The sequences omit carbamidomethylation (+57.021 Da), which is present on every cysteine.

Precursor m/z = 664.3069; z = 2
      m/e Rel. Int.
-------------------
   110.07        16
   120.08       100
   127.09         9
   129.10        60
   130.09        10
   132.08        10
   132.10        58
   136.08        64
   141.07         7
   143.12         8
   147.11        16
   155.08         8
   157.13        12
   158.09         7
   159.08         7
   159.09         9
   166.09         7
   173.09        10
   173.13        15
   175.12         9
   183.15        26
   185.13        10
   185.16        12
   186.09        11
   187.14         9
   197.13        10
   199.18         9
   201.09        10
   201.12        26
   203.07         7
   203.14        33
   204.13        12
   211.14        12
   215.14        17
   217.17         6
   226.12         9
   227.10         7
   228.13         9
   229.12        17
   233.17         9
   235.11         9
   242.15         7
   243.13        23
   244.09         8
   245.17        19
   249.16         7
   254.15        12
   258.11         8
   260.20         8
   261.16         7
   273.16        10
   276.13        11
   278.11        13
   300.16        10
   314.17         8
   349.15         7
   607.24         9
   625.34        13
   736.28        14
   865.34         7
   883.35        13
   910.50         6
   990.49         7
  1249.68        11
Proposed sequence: SDFQEEFIEAL, 99%
Mass error: +1.0 ppm
Cleavage: one end was not made by the enzyme
Ions assigned:
132.10: y1 +L
203.14: y2 +A
203.07: b2 +SD
607.24: b5 +FQE
736.28: b6 +E
883.35: b7 +F
185.13: y2-H2O
314.17: y3-H2O
865.34: b7-H2O
120.08: immonium F

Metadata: The peptides come from proteins digested with trypsin. The peptide ions were fragmented by HCD; the mass spectrometer was Orbitrap Exploris 480.